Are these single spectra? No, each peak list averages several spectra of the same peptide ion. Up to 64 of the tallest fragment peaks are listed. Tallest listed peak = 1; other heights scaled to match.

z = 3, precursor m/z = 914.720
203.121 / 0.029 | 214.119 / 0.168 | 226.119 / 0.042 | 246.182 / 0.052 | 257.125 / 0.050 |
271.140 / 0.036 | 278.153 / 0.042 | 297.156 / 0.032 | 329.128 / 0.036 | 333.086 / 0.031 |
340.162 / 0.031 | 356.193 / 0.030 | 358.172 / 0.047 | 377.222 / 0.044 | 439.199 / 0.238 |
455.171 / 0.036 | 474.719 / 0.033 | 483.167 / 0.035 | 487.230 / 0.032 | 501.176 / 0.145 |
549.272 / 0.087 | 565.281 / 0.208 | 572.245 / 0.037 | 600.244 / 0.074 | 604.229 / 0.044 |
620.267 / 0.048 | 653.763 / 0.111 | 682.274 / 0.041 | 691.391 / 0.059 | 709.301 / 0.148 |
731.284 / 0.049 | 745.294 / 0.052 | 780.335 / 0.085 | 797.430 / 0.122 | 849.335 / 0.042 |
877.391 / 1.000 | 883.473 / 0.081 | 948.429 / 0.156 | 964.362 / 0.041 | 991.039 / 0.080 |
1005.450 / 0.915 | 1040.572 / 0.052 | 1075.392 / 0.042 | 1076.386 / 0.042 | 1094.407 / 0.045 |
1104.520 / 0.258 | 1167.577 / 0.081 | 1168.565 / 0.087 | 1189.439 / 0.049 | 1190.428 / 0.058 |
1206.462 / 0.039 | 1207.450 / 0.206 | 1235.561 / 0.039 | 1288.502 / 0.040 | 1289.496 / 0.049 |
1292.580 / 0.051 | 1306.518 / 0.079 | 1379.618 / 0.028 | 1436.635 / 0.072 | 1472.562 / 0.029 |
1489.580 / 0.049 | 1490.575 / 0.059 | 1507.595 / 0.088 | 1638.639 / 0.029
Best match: NVGSFDNN(+0.98)DENVGSGMVGAPAC(+57.02)GDVMK (60%) or NVGSFDN(+0.98)NDENVGSGMVGAPAC(+57.02)GDVMK (40%)
Species: Escherichia coli
What each peak is under the best match: 278.15 [y2], 377.22 [y3], 549.27 [y5], 709.30 [y6], 780.34 [y7], 877.39 [y8], 439.20 [y8 2+], 948.43 [y9], 474.72 [y9 2+], 1005.45 [y10], 1104.52 [y11], 1235.56 [y12], 1292.58 [y13], 1379.62 [y14], 1436.64 [y15], 214.12 [b2], 271.14 [b3], 358.17 [b4], 620.27 [b6], 849.34 [b8], 964.36 [b9], 1207.45 [b11], 1306.52 [b12], 1507.60 [b15], 1638.64 [b16], 340.16 [b4-H2O], 487.23 [b5-H2O], 1075.39 [b10-H2O], 1076.39 [b10-NH3], 1189.44 [b11-H2O], 1190.43 [b11-NH3], 1288.50 [b12-H2O], 1289.50 [b12-NH3], 1489.58 [b15-H2O], 1490.58 [b15-NH3], 226.12 [int GAP], 297.16 [int GAPA], 329.13 [int PAC(+57.02)], 333.09 [int C(+57.02)GD], 501.18 [int PAC(+57.02)GD], 600.24 [int PAC(+57.02)GDV]

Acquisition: Sampled organism(s): Escherichia coli. Method used for fragmentation: HCD.